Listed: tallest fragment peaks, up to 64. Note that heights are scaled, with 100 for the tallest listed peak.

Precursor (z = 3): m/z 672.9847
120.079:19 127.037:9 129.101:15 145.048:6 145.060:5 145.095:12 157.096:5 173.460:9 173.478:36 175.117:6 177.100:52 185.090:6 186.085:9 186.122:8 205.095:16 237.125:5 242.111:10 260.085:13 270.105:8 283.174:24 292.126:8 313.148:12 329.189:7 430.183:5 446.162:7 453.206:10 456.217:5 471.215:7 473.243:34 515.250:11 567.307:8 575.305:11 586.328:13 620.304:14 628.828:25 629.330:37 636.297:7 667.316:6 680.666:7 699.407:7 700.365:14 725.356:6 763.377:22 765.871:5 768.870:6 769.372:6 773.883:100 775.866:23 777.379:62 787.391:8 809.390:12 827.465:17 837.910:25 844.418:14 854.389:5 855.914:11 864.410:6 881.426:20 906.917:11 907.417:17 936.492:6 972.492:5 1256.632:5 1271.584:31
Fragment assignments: 777.379 is y16 2+, 177.100 is a2, 629.330 is y6, 473.243 is y4, 1271.584 is y13, 283.174 is int PGK, 120.079 is immonium F, 907.417 is y19 2+ 13C, 205.095 is b2, 844.418 is y9, 700.365 is y7, 260.085 is int SGD, 906.917 is y19 2+, 787.391 is y8, 292.126 is b3, 270.105 is int GDP, 446.162 is b5-H2O, 636.297 is y13 2+, 175.117 is y1, 769.372 is y16-NH3 2+ 13C, 768.870 is y16-NH3 2+, 456.217 is y4-NH3, 854.389 is y18-H2O 2+, 237.125 is y4 2+
Best match: GFSGDPGKP[Oxidation]GEQGSAGVP[Oxidation]GQR, 70%

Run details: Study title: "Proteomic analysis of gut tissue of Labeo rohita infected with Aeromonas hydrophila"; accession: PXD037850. The sample comes from Labeo rohita. Recorded for this sample: material: intestine tissue; treatment: vehicle (PBS injection); time: 48 hours post infection. The protease used was trypsin. How were the spectra acquired? On Orbitrap Fusion, using HCD.